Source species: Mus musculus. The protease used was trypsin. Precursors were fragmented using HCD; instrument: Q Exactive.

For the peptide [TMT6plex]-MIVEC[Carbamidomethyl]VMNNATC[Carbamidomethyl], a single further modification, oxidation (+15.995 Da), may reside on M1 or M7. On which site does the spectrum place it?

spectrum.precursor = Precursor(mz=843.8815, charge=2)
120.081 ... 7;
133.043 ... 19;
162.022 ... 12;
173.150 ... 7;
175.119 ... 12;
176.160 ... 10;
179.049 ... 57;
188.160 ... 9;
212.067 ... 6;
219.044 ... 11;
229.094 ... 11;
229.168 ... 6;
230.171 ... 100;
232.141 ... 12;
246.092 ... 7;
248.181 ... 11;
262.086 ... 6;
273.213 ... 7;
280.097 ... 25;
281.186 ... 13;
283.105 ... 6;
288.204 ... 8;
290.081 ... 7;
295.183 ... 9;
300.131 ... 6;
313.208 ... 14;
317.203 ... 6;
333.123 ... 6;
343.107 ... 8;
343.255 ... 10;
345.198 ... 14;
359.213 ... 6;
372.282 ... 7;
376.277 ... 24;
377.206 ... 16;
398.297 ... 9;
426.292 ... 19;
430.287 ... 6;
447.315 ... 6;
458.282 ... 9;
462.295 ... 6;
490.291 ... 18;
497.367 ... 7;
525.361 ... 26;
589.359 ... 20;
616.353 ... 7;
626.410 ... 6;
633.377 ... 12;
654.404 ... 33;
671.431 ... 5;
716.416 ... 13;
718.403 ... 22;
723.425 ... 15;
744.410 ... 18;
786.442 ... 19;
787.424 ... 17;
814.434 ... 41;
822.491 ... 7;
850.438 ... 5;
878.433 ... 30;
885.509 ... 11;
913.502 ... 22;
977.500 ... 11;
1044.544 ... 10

[TMT6plex]-M[Oxidation]IVEC[Carbamidomethyl]VMNNATC[Carbamidomethyl], modified at M1. When tested against b3 at 589.359, b4 at 718.403 and b5 at 878.433, the placement at M1 holds and the placement at M7 does not.

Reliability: 99%
What each peak is:
133.043 imm C(cam)
179.049 y1
230.171 tag ion
262.086 y2-H2O
280.097 y2
300.131 NNA internal
333.123 y3-H2O
377.206 b1
426.292 b2-CH4SO
462.295 a2
490.291 b2
525.361 b3-CH4SO
589.359 b3
654.404 b4-CH4SO
718.403 b4
814.434 b5-CH4SO
850.438 a5
878.433 b5
913.502 b6-CH4SO
977.500 b6
1044.544 b7-CH4SO